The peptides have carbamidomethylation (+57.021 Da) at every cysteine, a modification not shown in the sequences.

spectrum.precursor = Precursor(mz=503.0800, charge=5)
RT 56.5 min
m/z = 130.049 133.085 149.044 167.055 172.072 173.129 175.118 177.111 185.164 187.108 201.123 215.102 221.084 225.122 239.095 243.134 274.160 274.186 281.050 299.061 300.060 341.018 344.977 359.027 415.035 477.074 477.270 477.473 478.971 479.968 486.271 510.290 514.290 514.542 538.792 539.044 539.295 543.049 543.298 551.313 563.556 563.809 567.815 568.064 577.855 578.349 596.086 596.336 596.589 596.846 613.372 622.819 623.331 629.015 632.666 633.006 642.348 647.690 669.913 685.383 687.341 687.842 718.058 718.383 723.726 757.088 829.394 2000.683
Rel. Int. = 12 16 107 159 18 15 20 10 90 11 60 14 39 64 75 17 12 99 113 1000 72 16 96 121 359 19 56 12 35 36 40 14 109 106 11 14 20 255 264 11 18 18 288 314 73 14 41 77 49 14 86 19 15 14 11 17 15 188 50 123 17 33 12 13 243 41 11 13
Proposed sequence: (+43.01)-SLVDLGKRLLEAARKGQDDEVR
Estimated probability: 0.70
Other possibilities: SLVDLGK(+43.01)RLLEAARKGQDDEVR - 0.15
Source protein: GA-binding protein subunit beta-2 (GABPB2, Q8TAK5)
Species: Homo sapiens
Observed mass: 2510.364 Da
Assignments, taking the likeliest candidate:
- y1, 175.118
- y2, 274.186
- y11 2+, 622.819
- y17 3+, 647.690
- y18 3+, 685.383
- y12 2+, 687.341
- y19 3+, 723.726

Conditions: Species sampled: Homo sapiens. Enzymatic digestion was performed using trypsin. For these spectra the fragmentation method was HCD.